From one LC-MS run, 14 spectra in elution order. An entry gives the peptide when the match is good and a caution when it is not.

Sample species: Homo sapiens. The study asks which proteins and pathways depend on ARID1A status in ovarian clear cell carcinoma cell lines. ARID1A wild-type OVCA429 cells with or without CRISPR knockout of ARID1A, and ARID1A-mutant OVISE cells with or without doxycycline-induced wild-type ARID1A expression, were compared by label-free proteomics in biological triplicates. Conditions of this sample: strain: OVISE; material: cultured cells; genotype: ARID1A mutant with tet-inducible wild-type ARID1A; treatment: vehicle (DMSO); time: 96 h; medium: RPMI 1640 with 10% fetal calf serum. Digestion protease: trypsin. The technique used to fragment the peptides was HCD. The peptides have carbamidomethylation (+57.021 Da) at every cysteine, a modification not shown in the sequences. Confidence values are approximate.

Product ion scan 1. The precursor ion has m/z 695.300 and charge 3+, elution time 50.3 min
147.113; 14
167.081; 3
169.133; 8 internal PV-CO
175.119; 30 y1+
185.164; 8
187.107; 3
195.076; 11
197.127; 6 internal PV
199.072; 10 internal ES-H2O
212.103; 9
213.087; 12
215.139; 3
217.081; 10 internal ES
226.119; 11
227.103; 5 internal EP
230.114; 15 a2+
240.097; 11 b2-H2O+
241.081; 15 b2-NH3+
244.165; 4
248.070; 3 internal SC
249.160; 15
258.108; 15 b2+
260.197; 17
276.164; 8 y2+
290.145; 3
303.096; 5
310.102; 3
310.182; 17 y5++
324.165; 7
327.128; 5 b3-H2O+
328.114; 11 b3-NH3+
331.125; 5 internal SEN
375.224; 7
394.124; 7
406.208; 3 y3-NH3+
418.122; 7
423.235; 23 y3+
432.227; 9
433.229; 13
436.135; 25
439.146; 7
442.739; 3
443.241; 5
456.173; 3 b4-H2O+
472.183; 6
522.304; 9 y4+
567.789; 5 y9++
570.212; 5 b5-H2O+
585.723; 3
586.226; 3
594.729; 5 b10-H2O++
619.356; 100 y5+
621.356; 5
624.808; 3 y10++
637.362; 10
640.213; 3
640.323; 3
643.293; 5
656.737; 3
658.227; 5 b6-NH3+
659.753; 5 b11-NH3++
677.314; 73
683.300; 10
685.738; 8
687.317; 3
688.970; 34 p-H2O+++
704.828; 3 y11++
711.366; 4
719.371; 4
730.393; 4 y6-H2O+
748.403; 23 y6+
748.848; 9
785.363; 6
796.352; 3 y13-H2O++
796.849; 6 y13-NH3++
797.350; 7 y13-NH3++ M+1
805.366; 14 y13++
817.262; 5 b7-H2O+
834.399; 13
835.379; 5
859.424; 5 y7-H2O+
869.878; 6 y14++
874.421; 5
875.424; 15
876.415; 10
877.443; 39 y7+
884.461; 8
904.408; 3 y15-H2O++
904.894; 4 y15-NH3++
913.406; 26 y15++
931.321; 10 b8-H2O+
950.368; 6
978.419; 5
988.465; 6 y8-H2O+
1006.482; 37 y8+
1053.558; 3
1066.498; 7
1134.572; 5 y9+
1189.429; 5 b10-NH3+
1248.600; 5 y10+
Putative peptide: QESENSCNKEEEPVFTR at M+1 [strong, 90%]
Backbone bonds with an ion: 14 of 16
From protein: Protein PRRC2C (PRRC2C, Q9Y520)
Location: 614-630

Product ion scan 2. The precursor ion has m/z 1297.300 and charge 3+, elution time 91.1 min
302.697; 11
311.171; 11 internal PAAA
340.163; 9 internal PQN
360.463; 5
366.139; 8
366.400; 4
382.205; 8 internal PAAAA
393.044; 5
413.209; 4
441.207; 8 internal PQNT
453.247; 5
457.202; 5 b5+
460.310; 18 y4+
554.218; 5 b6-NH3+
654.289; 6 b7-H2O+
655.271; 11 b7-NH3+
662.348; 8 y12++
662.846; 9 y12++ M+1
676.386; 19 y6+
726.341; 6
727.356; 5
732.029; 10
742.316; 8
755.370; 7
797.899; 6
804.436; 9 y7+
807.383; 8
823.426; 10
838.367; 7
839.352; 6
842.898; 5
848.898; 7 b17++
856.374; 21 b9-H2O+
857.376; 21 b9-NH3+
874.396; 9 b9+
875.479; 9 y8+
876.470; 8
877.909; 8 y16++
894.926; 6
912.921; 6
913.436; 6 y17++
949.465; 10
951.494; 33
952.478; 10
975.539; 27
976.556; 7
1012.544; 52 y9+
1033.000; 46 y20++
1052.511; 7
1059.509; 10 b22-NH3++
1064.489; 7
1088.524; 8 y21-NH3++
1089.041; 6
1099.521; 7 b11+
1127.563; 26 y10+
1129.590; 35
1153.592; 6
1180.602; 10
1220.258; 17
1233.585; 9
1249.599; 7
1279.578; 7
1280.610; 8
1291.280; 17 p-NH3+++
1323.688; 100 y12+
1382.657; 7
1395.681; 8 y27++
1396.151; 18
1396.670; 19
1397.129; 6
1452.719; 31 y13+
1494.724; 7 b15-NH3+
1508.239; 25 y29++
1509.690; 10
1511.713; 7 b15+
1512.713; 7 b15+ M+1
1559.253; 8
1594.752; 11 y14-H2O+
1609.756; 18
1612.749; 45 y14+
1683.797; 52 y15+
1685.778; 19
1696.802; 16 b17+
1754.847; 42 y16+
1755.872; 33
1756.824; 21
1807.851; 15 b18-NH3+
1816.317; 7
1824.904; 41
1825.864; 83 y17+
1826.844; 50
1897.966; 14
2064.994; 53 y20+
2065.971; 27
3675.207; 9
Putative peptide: GSSPQNTTTPKPSVEGQQPAAAAACEPVDHAQSESILK at M+1 [moderate, 80%]; or GSSPQNTTTPKPSVEGQQ(deam)PAAAAACEPVDHAQSESILK [very weak, 5%]
Either deamidation, or the instrument picked a heavier isotope.
From protein: Inverted formin-2 (INF2, Q27J81)
Location: 370-407

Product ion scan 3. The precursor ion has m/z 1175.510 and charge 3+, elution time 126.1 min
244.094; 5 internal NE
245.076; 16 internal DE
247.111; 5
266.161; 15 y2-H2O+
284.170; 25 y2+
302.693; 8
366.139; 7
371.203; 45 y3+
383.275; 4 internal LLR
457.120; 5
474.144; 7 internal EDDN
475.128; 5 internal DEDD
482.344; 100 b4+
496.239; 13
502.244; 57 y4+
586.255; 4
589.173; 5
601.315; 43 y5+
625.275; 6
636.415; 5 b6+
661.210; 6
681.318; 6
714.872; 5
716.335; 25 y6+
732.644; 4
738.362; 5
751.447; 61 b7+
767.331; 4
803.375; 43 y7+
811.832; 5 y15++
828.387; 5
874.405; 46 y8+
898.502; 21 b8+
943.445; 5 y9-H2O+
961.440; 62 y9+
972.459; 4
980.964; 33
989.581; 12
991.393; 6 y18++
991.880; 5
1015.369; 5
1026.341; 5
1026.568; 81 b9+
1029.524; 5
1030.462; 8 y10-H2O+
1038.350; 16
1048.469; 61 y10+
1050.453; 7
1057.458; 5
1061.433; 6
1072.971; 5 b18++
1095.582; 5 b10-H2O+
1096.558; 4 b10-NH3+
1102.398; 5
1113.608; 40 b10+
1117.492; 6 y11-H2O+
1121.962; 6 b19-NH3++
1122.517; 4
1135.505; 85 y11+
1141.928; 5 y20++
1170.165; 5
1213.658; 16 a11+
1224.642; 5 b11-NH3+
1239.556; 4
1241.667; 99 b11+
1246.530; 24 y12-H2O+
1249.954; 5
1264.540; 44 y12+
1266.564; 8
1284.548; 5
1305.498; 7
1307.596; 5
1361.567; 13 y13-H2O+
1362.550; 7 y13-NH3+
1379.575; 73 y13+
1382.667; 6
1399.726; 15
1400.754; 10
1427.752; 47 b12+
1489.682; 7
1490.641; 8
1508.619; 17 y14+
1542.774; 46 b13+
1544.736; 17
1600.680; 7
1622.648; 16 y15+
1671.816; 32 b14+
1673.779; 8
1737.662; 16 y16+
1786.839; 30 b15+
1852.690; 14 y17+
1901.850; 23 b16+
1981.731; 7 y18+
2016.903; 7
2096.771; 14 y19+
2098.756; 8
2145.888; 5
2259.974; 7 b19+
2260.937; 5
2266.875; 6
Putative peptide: VLLRPGDFQSQWDEDDNEDESSSASDVMSHK at M+1 [strong, 90%]
Backbone bonds with an ion: 25 of 30
From protein: Rab11 family-interacting protein 1 (RAB11FIP1, Q6WKZ4)
Location: 246-276

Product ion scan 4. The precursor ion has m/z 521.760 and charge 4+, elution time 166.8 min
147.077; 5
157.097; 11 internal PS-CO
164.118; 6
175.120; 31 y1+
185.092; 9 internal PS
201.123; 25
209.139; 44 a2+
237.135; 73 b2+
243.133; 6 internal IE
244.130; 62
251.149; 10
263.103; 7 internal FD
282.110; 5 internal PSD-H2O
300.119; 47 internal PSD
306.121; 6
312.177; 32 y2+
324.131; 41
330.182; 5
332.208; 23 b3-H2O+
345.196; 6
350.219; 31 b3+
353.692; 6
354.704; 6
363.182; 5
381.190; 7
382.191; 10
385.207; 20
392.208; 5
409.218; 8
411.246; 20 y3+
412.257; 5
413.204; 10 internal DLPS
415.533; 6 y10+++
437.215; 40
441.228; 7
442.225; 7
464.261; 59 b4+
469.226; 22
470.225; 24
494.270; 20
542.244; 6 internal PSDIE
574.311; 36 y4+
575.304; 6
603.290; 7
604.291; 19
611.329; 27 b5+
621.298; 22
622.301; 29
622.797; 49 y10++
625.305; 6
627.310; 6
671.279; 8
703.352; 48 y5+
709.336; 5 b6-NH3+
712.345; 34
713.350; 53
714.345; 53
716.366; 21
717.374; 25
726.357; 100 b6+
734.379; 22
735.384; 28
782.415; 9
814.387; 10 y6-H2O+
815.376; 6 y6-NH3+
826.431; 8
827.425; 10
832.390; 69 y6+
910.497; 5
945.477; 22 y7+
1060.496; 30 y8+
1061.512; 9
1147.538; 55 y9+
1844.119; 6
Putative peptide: HVINFDLPSDIEEYVHR at M+1 [strong, 90%]
Backbone bonds with an ion: 15 of 16
Probably mixed in: EGHLPSILSMIHPQ (3+), giving 147.077 [y1+], 244.130 [y2+], 324.131 [b3+], 381.190 [y3+], 437.215 [b4+], 494.270 [y4+], 621.298 [b6+], 712.345 [y6+], 734.379 [b7+]

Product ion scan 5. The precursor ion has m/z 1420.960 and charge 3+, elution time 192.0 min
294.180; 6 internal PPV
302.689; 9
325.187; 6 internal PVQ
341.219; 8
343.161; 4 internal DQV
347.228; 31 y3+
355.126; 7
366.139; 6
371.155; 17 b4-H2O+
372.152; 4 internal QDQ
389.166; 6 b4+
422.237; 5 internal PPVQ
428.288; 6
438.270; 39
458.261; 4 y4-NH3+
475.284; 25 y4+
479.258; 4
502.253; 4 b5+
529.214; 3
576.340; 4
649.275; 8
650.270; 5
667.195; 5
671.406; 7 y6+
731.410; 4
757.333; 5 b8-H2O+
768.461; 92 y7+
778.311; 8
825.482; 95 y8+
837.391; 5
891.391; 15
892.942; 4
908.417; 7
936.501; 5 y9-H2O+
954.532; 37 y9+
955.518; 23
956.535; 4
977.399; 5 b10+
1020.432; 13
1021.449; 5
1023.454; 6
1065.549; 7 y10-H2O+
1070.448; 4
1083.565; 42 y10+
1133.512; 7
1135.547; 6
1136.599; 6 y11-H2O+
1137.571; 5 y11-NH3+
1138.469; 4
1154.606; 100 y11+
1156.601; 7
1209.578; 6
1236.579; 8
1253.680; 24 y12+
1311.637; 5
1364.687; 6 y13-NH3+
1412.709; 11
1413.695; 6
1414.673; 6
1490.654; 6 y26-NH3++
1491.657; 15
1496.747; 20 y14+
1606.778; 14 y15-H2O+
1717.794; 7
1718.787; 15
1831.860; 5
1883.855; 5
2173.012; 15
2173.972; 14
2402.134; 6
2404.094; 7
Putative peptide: DSSVLDGTDSQTGNDEEAFDFFEEQDQVAEEGPPVQSLK at M+1 [moderate, 80%]

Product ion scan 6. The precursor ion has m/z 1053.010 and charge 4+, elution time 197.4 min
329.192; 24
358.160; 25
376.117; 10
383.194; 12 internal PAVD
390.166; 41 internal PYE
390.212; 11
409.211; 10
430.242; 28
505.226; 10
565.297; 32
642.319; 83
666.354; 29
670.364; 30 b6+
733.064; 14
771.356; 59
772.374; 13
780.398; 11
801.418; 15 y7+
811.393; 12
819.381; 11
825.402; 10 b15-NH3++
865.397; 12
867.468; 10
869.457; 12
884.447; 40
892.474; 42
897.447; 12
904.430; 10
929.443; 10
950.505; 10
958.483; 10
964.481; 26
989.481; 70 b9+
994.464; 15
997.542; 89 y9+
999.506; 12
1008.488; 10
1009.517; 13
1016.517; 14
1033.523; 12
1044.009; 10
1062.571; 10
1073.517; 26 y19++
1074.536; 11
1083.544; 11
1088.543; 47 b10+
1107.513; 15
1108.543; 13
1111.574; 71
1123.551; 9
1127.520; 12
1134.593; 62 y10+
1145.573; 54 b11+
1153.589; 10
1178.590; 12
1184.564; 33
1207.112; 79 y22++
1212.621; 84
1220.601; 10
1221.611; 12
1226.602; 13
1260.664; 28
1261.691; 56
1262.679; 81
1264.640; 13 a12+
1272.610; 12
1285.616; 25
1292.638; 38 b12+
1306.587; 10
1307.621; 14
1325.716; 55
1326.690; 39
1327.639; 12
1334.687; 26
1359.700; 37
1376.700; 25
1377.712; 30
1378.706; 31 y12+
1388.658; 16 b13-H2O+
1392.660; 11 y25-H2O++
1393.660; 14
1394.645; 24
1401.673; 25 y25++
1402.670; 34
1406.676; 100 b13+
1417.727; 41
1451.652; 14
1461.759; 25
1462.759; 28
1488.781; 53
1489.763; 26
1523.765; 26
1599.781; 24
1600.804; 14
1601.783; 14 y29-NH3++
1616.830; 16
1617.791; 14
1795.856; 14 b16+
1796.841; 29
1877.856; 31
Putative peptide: RLQSGQFGDVGFNPYEPAVDFFSGDVMIHPVTNRPADK at M+1 [strong, 85%]
Backbone bonds with an ion: 12 of 37
From protein: Ribosome biogenesis protein BOP1 (BOP1, Q14137)
Location: 206-243

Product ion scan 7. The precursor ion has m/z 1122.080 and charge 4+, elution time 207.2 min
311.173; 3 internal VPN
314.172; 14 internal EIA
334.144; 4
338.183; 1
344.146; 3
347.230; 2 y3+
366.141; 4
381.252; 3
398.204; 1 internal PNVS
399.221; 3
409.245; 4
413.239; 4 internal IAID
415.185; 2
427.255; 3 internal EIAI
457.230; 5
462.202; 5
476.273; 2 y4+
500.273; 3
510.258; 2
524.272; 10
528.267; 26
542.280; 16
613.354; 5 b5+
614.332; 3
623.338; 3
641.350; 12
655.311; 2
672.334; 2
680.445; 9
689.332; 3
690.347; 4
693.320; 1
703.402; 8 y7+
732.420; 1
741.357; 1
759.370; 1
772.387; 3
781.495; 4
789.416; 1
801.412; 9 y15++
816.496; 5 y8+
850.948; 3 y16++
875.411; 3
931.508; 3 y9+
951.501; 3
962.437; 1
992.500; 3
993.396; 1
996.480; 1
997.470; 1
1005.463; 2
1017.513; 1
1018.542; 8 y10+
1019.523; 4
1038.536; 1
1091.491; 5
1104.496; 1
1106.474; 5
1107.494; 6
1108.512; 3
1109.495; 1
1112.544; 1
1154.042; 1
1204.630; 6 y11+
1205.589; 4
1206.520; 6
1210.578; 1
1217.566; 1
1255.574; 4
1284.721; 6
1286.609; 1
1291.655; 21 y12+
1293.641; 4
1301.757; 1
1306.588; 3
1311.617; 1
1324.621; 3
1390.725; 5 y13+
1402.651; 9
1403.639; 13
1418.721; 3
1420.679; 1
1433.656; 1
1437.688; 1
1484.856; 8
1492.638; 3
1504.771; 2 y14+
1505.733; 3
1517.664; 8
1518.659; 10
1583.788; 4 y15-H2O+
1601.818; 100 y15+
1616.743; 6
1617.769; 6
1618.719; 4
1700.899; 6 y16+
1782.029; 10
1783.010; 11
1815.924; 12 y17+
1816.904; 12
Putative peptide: (ac)-ITLKDFLQAMNDIRPSAMREIAIDVPNVSWSDIGGLESIK [strong, 90%]
Backbone bonds with an ion: 14 of 39
From protein: ATPase family gene 2 protein homolog A (AFG2A, Q8NB90)
Location: 597-636

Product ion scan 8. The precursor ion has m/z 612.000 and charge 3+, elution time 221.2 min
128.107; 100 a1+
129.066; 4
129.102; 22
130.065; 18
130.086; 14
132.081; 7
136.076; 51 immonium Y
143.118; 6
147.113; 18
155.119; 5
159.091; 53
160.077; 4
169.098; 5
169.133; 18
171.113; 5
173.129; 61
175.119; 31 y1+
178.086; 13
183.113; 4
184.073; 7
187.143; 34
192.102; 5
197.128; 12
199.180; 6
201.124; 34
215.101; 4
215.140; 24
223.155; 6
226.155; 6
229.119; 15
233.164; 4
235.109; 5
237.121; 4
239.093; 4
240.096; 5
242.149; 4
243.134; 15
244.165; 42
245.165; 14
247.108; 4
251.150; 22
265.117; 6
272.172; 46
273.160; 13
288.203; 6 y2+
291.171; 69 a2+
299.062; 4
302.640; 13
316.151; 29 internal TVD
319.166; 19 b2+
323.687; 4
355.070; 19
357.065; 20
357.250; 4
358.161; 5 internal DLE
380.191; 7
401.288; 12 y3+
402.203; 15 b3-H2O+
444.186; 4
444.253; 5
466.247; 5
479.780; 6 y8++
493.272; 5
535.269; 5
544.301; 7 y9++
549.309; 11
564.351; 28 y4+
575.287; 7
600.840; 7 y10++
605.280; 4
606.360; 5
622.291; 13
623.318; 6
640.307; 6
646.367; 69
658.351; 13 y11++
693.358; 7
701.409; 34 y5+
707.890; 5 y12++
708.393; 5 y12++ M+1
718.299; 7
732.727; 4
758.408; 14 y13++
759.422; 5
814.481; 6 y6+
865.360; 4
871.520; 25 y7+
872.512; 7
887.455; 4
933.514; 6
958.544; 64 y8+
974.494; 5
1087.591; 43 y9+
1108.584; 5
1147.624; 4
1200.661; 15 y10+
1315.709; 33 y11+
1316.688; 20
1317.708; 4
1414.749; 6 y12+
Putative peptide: (ac)-LYTVDLESGLHYLLR [very strong, 99%]
Backbone bonds with an ion: 13 of 14
From protein: Sulfhydryl oxidase 2 (QSOX2, Q6ZRP7)
Location: 322-336

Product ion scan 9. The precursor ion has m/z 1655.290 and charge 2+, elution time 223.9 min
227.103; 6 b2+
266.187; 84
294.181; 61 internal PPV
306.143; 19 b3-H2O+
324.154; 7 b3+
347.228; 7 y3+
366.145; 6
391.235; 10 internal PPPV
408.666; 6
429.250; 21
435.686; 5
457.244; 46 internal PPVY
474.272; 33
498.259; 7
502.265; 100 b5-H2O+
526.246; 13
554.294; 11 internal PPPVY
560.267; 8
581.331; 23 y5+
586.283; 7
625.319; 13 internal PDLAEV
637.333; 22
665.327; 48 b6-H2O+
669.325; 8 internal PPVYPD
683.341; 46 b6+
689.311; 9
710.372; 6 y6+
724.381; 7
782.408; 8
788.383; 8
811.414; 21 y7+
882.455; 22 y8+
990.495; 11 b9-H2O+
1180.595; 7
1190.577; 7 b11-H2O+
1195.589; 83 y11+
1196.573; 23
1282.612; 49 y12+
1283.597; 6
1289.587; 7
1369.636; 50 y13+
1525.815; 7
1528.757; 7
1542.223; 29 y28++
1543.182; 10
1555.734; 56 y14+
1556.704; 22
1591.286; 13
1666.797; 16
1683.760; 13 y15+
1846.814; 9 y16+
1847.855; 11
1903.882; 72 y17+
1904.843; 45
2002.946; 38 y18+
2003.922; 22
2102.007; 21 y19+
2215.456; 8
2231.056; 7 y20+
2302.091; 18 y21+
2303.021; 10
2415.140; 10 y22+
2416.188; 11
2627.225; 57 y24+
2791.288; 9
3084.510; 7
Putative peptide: EPPPVYPDLAEVVGYQWSSPSEATESFLSK [very strong, 99%]
Backbone bonds with an ion: 20 of 29
From protein: Acyl-coenzyme A diphosphatase NUDT19 (NUDT19, A8MXV4)
Location: 223-252

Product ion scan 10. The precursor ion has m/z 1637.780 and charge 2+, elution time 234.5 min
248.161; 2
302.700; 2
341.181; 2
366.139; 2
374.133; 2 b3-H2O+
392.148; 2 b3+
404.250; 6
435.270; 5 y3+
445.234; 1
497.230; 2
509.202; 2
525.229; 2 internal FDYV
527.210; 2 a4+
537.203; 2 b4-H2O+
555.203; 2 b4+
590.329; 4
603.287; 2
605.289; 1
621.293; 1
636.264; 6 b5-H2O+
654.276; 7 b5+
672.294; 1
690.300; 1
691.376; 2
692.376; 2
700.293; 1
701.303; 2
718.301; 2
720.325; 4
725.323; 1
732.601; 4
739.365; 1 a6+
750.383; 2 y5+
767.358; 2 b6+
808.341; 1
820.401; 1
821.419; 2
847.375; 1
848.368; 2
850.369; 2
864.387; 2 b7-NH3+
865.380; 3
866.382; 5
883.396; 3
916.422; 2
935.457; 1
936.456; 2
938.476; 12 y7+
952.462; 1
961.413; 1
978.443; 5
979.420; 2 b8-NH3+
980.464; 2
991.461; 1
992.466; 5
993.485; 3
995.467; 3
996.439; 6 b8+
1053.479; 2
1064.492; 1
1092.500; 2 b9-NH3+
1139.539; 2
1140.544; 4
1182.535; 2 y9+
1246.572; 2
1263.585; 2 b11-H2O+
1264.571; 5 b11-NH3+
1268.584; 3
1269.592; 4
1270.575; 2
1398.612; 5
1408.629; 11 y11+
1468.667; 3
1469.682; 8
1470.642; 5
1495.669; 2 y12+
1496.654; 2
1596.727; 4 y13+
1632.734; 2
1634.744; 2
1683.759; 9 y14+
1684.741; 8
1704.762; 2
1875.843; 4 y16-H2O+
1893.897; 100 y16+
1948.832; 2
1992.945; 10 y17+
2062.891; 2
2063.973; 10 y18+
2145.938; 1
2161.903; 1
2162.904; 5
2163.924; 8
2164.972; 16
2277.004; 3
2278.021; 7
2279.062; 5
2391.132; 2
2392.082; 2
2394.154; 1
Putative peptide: EFDYVINDLTAVPISTSPEEDSTWEFLR at M+1 [strong, 90%]
Backbone bonds with an ion: 16 of 27
From protein: Spermine synthase (SMS, P52788)
Location: 269-296

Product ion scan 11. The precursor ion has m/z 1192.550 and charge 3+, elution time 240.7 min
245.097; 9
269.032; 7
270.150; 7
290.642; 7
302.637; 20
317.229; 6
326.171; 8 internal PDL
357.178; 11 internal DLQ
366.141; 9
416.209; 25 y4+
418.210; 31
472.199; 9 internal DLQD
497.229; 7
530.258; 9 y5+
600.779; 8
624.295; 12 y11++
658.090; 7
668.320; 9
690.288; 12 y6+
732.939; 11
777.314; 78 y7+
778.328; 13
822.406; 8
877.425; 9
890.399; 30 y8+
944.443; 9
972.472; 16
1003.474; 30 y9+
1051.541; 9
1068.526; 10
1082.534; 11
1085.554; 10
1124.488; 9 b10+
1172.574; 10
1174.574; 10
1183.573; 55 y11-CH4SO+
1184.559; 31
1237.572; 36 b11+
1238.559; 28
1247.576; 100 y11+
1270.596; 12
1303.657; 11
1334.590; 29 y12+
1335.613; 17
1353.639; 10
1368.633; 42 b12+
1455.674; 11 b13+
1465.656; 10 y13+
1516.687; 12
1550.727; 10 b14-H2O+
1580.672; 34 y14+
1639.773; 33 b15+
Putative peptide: SAEPDLTHSWLMSLADLQDMSPM(ox)LLSCNGPDK [strong, 90%]
Backbone bonds with an ion: 15 of 31
From protein: Protein-arginine deiminase type-1 (PADI1, Q9ULC6)
Location: 161-192

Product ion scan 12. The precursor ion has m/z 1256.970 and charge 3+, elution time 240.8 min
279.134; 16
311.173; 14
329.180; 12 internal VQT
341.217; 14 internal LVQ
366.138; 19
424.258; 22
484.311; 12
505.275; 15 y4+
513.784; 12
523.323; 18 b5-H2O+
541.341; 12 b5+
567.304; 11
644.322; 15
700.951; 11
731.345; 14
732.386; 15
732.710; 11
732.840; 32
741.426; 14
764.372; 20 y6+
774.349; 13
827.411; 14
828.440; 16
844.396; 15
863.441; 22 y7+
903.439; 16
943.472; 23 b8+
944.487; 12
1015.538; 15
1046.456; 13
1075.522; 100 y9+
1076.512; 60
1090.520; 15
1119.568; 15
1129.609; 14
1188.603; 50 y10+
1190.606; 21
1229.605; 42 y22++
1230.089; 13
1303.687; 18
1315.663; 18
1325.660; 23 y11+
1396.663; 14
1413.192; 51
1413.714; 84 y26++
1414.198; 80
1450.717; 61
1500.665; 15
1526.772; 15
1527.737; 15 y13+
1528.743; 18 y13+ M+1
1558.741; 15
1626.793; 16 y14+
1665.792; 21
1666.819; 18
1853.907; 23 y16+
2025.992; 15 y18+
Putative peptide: VLVQTLCEPASIGFN(deam)IGDVQVMAHLPDVCVNLMK [weak, 40%]; or VLVQTLCEPASIGFNIGDVQVMAHLPDVCVNLMK at M+1 [weak, 40%]; or VLVQTLCEPASIGFNIGDVQ(deam)VMAHLPDVCVNLMK [very weak, 5%]
From protein: DNA-dependent protein kinase catalytic subunit (PRKDC, P78527)
Location: 1371-1404

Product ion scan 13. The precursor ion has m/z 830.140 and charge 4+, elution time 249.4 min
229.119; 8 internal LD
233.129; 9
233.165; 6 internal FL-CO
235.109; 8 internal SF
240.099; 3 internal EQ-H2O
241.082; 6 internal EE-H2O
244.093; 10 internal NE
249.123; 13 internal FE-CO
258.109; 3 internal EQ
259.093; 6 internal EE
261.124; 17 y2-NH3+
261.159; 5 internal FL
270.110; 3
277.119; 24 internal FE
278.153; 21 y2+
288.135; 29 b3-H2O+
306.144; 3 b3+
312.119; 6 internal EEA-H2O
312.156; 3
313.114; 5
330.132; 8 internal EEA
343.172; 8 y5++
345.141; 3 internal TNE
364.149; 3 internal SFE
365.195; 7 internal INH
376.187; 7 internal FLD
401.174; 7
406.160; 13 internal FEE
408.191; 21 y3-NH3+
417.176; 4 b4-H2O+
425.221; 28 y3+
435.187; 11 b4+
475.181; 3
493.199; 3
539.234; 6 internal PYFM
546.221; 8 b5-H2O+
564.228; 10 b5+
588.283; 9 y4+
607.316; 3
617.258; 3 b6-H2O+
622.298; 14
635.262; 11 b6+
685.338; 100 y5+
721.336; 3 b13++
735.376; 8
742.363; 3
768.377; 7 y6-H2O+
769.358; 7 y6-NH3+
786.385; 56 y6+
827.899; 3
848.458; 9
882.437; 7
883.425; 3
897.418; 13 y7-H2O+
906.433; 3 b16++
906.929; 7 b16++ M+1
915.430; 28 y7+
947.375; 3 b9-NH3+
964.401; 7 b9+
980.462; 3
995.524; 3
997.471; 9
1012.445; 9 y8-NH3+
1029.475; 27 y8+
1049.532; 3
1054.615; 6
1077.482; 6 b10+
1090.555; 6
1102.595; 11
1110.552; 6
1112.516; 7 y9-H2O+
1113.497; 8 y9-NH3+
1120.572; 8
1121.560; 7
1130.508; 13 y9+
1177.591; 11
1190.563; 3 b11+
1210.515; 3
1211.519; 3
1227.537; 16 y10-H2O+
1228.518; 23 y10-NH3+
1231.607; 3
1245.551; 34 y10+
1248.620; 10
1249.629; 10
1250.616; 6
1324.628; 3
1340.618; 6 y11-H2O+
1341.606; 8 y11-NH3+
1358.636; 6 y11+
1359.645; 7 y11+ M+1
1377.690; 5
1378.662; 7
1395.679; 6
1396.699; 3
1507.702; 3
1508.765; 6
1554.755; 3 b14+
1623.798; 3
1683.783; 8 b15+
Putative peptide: ASFEEASNQLINHIEQFLDTNETPYFMK at M+1 [weak, 45%]; or ASFEEASNQLINHIEQ(deam)FLDTNETPYFMK [weak, 40%]
From protein: X-ray repair cross-complementing protein 5 (XRCC5, P13010)
Location: 607-634

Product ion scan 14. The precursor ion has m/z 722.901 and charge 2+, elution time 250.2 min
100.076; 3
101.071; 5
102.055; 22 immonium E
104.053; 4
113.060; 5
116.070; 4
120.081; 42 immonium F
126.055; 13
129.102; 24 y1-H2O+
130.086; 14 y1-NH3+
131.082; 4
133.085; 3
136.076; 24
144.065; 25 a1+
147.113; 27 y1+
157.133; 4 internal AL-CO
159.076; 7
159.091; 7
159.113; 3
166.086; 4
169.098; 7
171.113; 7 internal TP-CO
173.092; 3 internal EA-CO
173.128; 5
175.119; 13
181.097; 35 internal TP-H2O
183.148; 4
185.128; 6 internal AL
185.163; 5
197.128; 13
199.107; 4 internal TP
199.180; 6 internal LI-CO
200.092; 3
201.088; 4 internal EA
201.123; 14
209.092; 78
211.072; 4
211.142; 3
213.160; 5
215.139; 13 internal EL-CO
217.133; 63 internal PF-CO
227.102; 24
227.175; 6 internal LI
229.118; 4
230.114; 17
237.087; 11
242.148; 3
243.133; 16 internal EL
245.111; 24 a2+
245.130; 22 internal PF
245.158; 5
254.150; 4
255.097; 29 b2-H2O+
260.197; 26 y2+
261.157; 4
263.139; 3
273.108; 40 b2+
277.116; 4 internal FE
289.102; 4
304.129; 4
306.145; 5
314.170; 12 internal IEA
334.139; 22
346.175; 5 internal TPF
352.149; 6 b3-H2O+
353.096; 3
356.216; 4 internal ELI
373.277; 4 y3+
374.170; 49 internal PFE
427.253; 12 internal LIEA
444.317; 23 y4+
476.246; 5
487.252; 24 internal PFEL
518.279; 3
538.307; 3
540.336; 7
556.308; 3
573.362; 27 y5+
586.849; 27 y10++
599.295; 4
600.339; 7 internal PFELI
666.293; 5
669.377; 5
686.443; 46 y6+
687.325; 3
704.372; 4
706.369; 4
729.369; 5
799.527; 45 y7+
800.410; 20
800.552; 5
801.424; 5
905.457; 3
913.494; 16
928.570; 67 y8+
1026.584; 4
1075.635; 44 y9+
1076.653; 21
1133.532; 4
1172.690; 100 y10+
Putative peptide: (ac)-ETPFELIEALLK [very strong, 99%]
Backbone bonds with an ion: 10 of 11
From protein: ATP-dependent RNA helicase A (DHX9, Q08211)
Location: 631-642